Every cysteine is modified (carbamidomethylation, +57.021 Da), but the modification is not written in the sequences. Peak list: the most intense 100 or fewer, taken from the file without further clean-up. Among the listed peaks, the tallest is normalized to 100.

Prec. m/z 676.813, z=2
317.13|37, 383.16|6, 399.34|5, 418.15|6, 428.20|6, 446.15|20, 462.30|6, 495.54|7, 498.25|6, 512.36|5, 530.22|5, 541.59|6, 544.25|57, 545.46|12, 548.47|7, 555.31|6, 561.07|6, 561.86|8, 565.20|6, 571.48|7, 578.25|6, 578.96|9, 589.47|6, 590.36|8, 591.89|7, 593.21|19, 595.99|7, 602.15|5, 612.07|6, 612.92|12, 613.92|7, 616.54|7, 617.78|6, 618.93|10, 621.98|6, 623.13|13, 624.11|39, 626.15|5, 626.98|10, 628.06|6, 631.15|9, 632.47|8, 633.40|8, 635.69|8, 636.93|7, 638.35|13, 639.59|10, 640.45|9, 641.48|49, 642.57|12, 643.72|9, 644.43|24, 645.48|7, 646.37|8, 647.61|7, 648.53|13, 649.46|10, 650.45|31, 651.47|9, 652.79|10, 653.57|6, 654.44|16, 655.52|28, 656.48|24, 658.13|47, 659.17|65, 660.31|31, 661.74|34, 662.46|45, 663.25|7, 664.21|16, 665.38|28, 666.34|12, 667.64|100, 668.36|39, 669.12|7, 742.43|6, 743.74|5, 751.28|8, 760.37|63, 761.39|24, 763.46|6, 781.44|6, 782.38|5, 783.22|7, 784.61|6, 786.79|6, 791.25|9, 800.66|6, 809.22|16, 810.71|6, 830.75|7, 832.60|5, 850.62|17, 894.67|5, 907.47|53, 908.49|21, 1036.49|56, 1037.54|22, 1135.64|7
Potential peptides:
#1 CGVEFSEPASAAK, fairly high
Elemental formula: C57H89N15O21S
Explained intensity: 33%
Backbone bonds with an ion: 4 of 12
Protein match: Mitotic deacetylase associated SANT domain protein (Mideas, D4ACA6)
Residues: 494-506
Observed mass: 1351.611 Da
What each peak is: 544.25: y6, 760.37: y8, 907.47: y9, 1036.49: y10, 317.13: b3, 446.15: b4, 593.21: b5, 809.22: b7, 742.43: y8-18, 428.20: b4-18, 791.25: b7-18, 418.15: a4, 565.20: a5, 667.64: prec-18^2+, 761.39: y8 isotope, 908.49: y9 isotope, 1037.54: y10 isotope

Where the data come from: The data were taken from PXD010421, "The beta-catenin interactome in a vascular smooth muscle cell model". The sample under study is from Rattus norvegicus. Experimental condition: strain: A10 (ATCC CRL-1476); material: aortic vascular smooth muscle cells; medium: high glucose DMEM with 10% fetal bovine serum; treatment: anti-beta-catenin antibody pull-down; extract: immunoprecipitate eluate. The sample was digested using trypsin. Note that the data were acquired on LTQ Orbitrap Elite with CID fragmentation. Fragment masses are of low resolution, good to about 0.5 m/z.